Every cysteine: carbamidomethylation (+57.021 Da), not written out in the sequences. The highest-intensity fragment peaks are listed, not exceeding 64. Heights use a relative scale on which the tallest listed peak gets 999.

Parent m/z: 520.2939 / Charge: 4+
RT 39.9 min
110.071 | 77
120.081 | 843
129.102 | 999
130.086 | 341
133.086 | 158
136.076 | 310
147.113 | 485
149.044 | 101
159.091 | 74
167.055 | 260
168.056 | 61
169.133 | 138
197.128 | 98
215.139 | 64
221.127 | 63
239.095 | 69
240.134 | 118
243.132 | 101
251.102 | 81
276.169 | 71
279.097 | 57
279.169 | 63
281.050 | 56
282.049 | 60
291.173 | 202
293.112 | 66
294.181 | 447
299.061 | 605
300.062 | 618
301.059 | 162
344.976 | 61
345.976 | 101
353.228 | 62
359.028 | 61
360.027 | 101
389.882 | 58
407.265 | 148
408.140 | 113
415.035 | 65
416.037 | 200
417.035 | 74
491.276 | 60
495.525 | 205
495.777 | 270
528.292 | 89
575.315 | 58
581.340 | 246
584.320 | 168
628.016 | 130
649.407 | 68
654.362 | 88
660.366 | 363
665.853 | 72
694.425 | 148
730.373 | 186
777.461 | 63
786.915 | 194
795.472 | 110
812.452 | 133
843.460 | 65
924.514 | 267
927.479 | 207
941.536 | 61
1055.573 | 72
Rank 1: VPVRLDLTEKDYEILFK
Reliability: 99%
Other possibilities: none
Modified residues: none
Molecular formula: C97H156N22O28
Precursor mass error: +0.3 ppm
Cleavages seen: 8 of 16
From protein: Gamma-glutamyl hydrolase (GGH, Q92820)
Protein positions: 72-88
Taxon: Homo sapiens
Precursor neutral mass: 2077.146 Da
Peaks accounted for: y1-H2O at 129.102, imm(F) at 120.081, y1 at 147.113, y2 at 294.181, y16 3+ at 660.366, y1-NH3 at 130.086, imm(Y) at 136.076, y16 4+ isotope at 495.777, int PVRLD at 581.340, y7 at 927.479, y16 4+ at 495.525, int PVRLDL at 694.425, y3 at 407.265, a2 at 169.133, y6 at 812.452, y15 3+ at 628.016, int DYE at 408.140, b2 at 197.128, y8 2+ at 528.292, y8 at 1055.573, y2-H2O at 276.169, int PVR at 353.228

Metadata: The sample was prepared from Homo sapiens. Ion dissociation was performed by HCD.